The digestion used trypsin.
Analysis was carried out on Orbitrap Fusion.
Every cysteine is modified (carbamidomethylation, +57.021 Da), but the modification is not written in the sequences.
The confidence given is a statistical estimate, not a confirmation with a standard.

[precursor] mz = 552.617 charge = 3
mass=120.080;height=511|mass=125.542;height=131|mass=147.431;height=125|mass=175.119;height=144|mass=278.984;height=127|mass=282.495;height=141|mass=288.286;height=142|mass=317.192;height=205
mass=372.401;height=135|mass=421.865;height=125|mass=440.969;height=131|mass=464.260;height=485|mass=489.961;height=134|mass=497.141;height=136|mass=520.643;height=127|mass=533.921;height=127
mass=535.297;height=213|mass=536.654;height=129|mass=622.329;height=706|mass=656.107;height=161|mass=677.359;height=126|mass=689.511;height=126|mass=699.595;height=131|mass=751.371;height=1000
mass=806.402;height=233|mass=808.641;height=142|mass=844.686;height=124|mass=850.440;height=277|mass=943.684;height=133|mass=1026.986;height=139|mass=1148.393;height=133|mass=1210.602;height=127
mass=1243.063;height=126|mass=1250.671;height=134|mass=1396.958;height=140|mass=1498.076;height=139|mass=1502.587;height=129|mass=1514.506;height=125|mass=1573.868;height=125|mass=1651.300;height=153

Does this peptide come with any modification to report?
No modifications to list.

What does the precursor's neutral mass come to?
1654.829 Da, which is the difference m/z − 1.00728 multiplied by 3.

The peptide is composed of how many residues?
Length: 15 residues.

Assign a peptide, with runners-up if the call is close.
- SKSLFNEVESAFAAR, probability 99%

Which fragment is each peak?
m/z 175.12: y1
m/z 317.19: y3
m/z 464.26: y4
m/z 535.30: y5
m/z 622.33: y6
m/z 751.37: y7
m/z 850.44: y8
m/z 677.36: b6
m/z 806.40: b7
m/z 120.08: imm F

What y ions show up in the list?
y1, y3, y4, y5, y6, y7 and y8.